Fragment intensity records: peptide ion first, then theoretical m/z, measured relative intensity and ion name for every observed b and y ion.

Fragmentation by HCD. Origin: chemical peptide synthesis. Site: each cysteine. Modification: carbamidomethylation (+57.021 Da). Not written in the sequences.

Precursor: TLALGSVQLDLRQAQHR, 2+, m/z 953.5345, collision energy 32
[
> (175.12,100) = y1
> (215.14,33) = b2
> (286.18,42) = b3
> (312.18,13) = y2
> (399.26,4) = b4
> (456.28,3) = b5
> (511.27,10) = y4
> (512.28,7) = y8^2+
> (543.31,6) = b6
> (632.85,4) = y10^2+
> (639.33,14) = y5
> (642.38,3) = b7
> (682.38,4) = y11^2+
> (725.90,3) = y12^2+
> (754.41,7) = y13^2+
> (770.44,5) = b8
> (810.95,7) = y14^2+
> (846.47,8) = y15^2+
> (866.48,7) = b16^2+
> (903.01,3) = y16^2+
> (908.52,75) = y7
> (998.55,14) = b10
> (1023.54,4) = y8
> (1267.74,5) = b12
> (1395.80,3) = b13
> (1450.79,4) = y12
> (1507.81,3) = y13
> (1594.89,8) = b15
> (1731.95,25) = b16
]

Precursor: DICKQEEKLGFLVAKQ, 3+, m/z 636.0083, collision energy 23
[
> (147.08,100) = y1
> (229.12,11) = b2
> (275.17,9) = y2
> (346.21,6) = y3
> (389.15,3) = b3
> (438.27,2) = y8^2+
> (445.28,6) = y4
> (502.32,4) = y9^2+
> (516.24,5) = b8^2+
> (566.84,9) = y10^2+
> (572.79,14) = b9^2+
> (601.30,9) = b10^2+
> (674.83,5) = b11^2+
> (695.39,6) = y12^2+
> (705.43,4) = y6
> (731.37,10) = b12^2+
> (759.44,8) = y13^2+
> (762.45,14) = y7
> (774.35,6) = b6
> (780.91,14) = b13^2+
> (816.43,16) = b14^2+
> (839.45,12) = y14^2+
> (875.53,5) = y8
> (880.47,52) = b15^2+
]

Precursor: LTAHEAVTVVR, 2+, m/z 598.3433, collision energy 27
[
> (175.12,12) = y1
> (215.14,8) = b2
> (274.19,4) = y2
> (373.26,3) = y3
> (423.24,22) = b4
> (455.76,100) = y8^2+
> (474.30,15) = y4
> (491.28,85) = y9^2+
> (541.80,48) = y10^2+
> (552.28,23) = b5
> (573.37,16) = y5
> (623.31,9) = b6
> (644.41,48) = y6
> (722.38,7) = b7
> (773.45,54) = y7
> (823.43,2) = b8
> (910.51,17) = y8
> (922.50,2) = b9
> (981.55,14) = y9
> (1021.57,3) = b10
> (1082.60,1) = y10
]

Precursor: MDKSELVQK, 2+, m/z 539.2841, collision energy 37
[
> (147.11,54) = y1
> (247.07,19) = b2
> (275.17,52) = y2
> (296.13,1) = b5^2+
> (352.67,2) = b6^2+
> (374.24,33) = y3
> (375.17,12) = b3
> (416.25,30) = y7^2+
> (462.20,14) = b4
> (473.76,24) = y8^2+
> (487.32,28) = y4
> (591.24,17) = b5
> (616.37,21) = y5
> (703.40,100) = y6
> (704.33,25) = b6
> (803.40,15) = b7
> (831.49,29) = y7
> (931.46,1) = b8
> (946.52,29) = y8
]

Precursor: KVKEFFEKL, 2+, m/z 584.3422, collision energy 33
[
> (132.10,14) = y1
> (228.17,29) = b2
> (260.20,73) = y2
> (470.76,27) = y7^2+
> (518.79,21) = b8^2+
> (536.31,19) = y4
> (632.38,18) = b5
> (683.38,15) = y5
> (779.45,26) = b6
> (812.42,16) = y6
> (908.49,99) = b7
> (940.51,100) = y7
> (1039.58,37) = y8
]

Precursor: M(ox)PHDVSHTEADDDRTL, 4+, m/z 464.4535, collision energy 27
[
> (132.10,24) = y1
> (191.58,2) = b3^2+
> (233.15,13) = y2
> (245.10,14) = b2
> (249.09,2) = b4^2+
> (307.80,2) = b8^3+
> (310.16,13) = y5^2+
> (342.14,2) = b6^2+
> (350.82,21) = b9^3+
> (367.67,7) = y6^2+
> (374.49,4) = b10^3+
> (382.15,6) = b3
> (389.25,57) = y3
> (391.51,9) = y10^3+
> (410.67,11) = b7^2+
> (412.84,18) = b11^3+
> (461.20,14) = b8^2+
> (504.28,100) = y4
> (525.72,46) = b9^2+
> (537.57,3) = y14^3+
> (541.55,18) = b14^3+
> (561.24,52) = b10^2+
> (569.92,23) = y15^3+
> (575.24,26) = b15^3+
> (586.76,14) = y10^2+
> (618.75,41) = b11^2+
> (619.30,79) = y5
> (630.28,5) = y11^2+
> (676.26,13) = b12^2+
> (679.81,2) = y12^2+
> (683.28,4) = b6
> (734.33,19) = y6
> (737.33,4) = y13^2+
> (805.37,11) = y7
> (805.86,2) = y14^2+
> (820.34,3) = b7
> (934.41,2) = y8
]

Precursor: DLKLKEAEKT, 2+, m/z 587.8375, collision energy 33
[
> (120.07,66) = y1
> (229.12,100) = b2
> (473.78,6) = y8^2+
> (528.31,3) = b9^2+
> (598.39,48) = b5
> (946.56,29) = y8
> (1055.61,17) = b9
]

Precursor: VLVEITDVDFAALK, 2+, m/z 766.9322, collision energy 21
[
> (147.11,8) = y1
> (213.16,100) = b2
> (260.20,9) = y2
> (312.23,42) = b3
> (331.23,11) = y3
> (402.27,6) = y4
> (441.27,62) = b4
> (490.26,1) = y9^2+
> (546.80,6) = y10^2+
> (549.34,8) = y5
> (554.35,44) = b5
> (611.32,4) = y11^2+
> (655.40,11) = b6
> (660.86,48) = y12^2+
> (664.37,20) = y6
> (717.40,6) = y13^2+
> (763.43,15) = y7
> (770.43,8) = b7
> (869.50,5) = b8
> (878.46,32) = y8
> (979.51,91) = y9
> (984.52,2) = b9
> (1092.59,42) = y10
> (1131.59,1) = b10
> (1202.63,2) = b11
> (1221.64,45) = y11
> (1273.67,3) = b12
> (1320.70,28) = y12
> (1386.75,1) = b13
> (1433.79,1) = y13
]

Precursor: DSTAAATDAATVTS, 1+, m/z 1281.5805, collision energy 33
[
> (203.07,7) = b2
> (207.10,6) = y2
> (304.11,14) = b3
> (375.15,50) = b4
> (446.19,100) = b5
> (517.23,92) = b6
> (618.27,43) = b7
> (733.30,48) = b8
> (804.34,59) = b9
> (875.37,19) = b10
> (976.42,8) = b11
]